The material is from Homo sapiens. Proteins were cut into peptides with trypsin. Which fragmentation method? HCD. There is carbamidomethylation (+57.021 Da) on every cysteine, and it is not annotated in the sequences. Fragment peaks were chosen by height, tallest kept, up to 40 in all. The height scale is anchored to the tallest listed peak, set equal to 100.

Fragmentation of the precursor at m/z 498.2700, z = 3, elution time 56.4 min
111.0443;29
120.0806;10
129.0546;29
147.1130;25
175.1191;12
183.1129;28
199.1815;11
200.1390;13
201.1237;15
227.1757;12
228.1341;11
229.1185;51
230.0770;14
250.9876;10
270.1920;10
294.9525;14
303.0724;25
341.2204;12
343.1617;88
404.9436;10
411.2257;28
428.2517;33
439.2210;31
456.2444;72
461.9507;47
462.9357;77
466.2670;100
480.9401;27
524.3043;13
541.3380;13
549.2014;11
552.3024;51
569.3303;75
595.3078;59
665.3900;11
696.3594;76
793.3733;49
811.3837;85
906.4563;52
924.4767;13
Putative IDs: {"LDNLLLDTEGYVK": "confident"}
Mods: none; Elemental formula: C67H109N15O23; Theoretical neutral mass: 1491.7821 Da; Error: +4.1 ppm; Share of listed intensity explained: 72%; Backbone bonds with an ion: 9 of 12; Protein: Serine/threonine-protein kinase N1 (PKN1, Q16512); Species: Homo sapiens
Peak identities:
147.1130: y1
466.2670: y4
595.3078: y5
696.3594: y6
811.3837: y7
924.4767: y8
229.1185: b2
343.1617: b3
456.2444: b4
569.3303: b5
793.3733: y7-H2O
906.4563: y8-H2O
439.2210: b4-NH3
552.3024: b5-NH3
665.3900: b6-NH3
201.1237: a2
428.2517: a4
541.3380: a5
199.1815: internal LL-CO
200.1390: internal NL-CO
227.1757: internal LL
228.1341: internal NL
230.0770: internal DN
341.2204: internal NLL